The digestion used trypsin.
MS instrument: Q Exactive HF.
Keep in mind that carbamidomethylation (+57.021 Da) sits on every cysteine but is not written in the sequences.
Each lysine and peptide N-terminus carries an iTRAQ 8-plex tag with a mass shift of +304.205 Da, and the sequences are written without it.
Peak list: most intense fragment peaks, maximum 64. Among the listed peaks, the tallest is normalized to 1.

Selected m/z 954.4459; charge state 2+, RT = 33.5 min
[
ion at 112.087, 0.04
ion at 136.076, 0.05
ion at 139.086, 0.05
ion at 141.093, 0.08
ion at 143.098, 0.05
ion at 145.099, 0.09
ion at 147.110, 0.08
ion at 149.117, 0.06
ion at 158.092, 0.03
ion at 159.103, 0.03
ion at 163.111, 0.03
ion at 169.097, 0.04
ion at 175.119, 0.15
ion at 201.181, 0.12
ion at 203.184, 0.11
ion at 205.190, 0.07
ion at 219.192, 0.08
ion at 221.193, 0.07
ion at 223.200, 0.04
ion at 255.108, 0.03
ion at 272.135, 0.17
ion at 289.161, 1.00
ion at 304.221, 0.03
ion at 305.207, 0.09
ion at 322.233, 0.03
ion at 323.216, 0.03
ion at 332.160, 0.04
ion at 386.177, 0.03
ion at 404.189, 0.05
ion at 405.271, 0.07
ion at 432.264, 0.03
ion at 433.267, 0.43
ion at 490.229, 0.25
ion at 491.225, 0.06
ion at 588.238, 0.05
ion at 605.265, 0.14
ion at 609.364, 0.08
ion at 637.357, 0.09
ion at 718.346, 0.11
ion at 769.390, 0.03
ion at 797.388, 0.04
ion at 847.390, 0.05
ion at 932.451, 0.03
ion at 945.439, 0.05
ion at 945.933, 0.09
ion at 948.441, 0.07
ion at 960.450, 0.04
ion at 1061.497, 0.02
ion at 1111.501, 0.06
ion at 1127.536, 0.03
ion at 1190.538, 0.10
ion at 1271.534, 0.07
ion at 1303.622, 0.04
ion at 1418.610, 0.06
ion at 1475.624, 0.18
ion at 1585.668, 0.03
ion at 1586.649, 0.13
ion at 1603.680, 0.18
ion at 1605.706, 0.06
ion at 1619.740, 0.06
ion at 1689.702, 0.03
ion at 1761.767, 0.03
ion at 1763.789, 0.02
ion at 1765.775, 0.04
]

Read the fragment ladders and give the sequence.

The precursor has m/z 954.4459 and charge 2+, which gives a neutral mass of 1906.877 Da.

y fragments, read from the C-terminus, starting with one water and one proton (19.018):
y1 175.119: +156.101 = R
y2 289.161: +114.042 = N
y3 404.189: +115.028 = perhaps D
y4 491.225: +87.036 = S
y5 605.265: +114.040 = N
y6 718.346: +113.081 = L/I
y7 847.390: +129.044 = E
y8 948.441: +101.051 = T
y9 1111.501: +163.060 = Y
y10 1271.534: +160.033 = C(+57.02)
y11 1418.610: +147.076 = F
y12 1475.624: +57.014 = G
What is left from the last y ion to MH+: 432.26 = Q with the terminal +304.21

b series (read from the N-terminus; start 1.007, a proton):
b1 433.267: +432.260 = Q with the terminal +304.21
b3 637.357: +204.090 = a gap that may be F + G (this step gives no order)
b4 797.388: +160.031 = C(+57.02)
b5 960.450: +163.062 = Y
b6 1061.497: +101.047 = T
b7 1190.538: +129.041 = E
b8 1303.622: +113.084 = L/I
b 1619.740: +316.118 = a gap that may be C(+57.02) + R (this step gives no order)
Subtract the last b ion from the whole peptide (MH+, less water): 270.13 = a gap that may be N + R (this step gives no order)

Partial sequence: QGFCYTELNS<115.028>NR. Leu and Ile weigh the same, so both are written L.

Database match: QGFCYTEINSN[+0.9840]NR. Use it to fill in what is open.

The gap of 115.028 is N[+0.9840], calculated 115.027.
The whole peptide comes to 1906.879 Da, against 1906.877 measured.

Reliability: 0.99
Peaks accounted for:
  175.119 y1
  289.161 y2
  404.189 y3
  491.225 y4
  605.265 y5
  718.346 y6
  847.390 y7
  948.441 y8
  1111.501 y9
  1271.534 y10
  1418.610 y11
  1475.624 y12
  433.267 b1
  637.357 b3
  797.388 b4
  960.450 b5
  1061.497 b6
  1190.538 b7
  1303.622 b8
  1619.740 b11
  158.092 y1-NH3
  272.135 y2-NH3
  386.177 y3-H2O
  588.238 y5-NH3
  405.271 a1
  609.364 a3
  945.439 precursor-H2O++
  945.933 precursor-NH3++
  112.087 imm. R-NH3
  136.076 imm. Y